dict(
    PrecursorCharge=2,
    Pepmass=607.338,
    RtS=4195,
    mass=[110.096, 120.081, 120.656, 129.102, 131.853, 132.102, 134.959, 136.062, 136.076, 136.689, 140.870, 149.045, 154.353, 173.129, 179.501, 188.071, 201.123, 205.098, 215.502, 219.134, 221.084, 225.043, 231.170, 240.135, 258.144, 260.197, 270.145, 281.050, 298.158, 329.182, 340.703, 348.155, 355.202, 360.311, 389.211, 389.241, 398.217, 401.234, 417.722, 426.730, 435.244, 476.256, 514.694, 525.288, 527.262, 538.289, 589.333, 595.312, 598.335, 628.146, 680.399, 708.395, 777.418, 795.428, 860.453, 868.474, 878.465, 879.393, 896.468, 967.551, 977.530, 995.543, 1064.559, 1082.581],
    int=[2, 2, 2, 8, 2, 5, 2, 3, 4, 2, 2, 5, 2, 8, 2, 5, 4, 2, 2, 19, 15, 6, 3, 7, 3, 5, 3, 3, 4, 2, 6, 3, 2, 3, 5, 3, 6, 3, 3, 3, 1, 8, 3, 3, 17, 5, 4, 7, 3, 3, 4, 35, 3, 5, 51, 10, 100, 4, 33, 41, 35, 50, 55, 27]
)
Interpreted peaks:
878.465  b8-H2O
1064.559  b10-H2O
995.543  b9
967.551  a9
708.395  b6
977.530  b9-H2O
896.468  b8
1082.581  b10
219.134  y2
868.474  a8
595.312  b5
240.135  GIS-H2O internal
398.217  b7 2+
538.289  b4
389.211  b7-H2O 2+
795.428  b7
132.102  y1
680.399  a6
201.123  y2-H2O
298.158  b5 2+
401.234  b3
598.335  precursor-H2O 2+
777.418  b7-H2O
258.144  GIS internal
120.081  Imm-F
Assignment: RPFHGISTVSL
How sure: near certain, 99%
Molecular formula: C55H88N16O15; Monoisotopic mass: 1212.6615 Da; Share of listed intensity explained: 70%; Backbone bonds with an ion: 8 of 10; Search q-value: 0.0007; Protein match: DENN domain-containing protein 4C (DENND4C, Q5VZ89); Species: Homo sapiens; Neutral mass: 1212.661 Da

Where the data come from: Organism of origin: Homo sapiens. HLA class I immunopeptidomics of primary colorectal tumours was combined with matched RNA-seq. The aim was to find tumour-associated and aberrantly expressed tumour-specific antigens, and to test whether microsatellite-stable tumours are antigen poor compared with microsatellite-unstable ones. Each tumour gave one immunoprecipitation, injected twice. Sample conditions: material: primary tumor tissue (colon); clinical group: colorectal adenocarcinoma; extract: HLA class I peptides (W6/32 immunoprecipitation). The peptides under study were measured in the absence of a protease digestion step. Spectra were acquired on Orbitrap Ascend.